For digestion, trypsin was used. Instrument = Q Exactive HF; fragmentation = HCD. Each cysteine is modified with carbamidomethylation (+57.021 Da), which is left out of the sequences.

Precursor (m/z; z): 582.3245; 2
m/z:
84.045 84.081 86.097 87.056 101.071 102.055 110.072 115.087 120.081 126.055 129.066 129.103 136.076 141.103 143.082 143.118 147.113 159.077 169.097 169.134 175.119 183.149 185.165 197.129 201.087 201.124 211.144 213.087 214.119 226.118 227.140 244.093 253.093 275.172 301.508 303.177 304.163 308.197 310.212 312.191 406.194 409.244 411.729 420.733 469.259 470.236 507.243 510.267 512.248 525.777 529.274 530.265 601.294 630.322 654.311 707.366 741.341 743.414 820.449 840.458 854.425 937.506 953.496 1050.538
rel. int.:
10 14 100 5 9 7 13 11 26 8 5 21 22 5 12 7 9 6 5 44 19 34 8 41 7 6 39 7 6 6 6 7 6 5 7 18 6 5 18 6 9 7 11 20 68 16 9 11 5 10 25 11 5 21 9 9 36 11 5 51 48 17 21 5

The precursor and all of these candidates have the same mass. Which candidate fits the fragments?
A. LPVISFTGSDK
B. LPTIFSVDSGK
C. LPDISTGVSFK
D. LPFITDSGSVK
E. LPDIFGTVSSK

It's A: LPVISFTGSDK. The counts of b and y ions that match are 11 for A, 7 for B, 5 for C, 5 for D and 5 for E.

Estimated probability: 0.90
Peak annotations: 84.081 immonium K-NH3 | 86.097 immonium L/I | 120.081 immonium F | 129.103 y1-H2O | 147.113 y1 | 183.149 a2 | 211.144 b2 | 310.212 b3 | 406.194 y4 | 507.243 y5 | 525.777 y10²⁺ | 654.311 y6 | 741.341 y7 | 854.425 y8 | 953.496 y9 | 1050.538 y10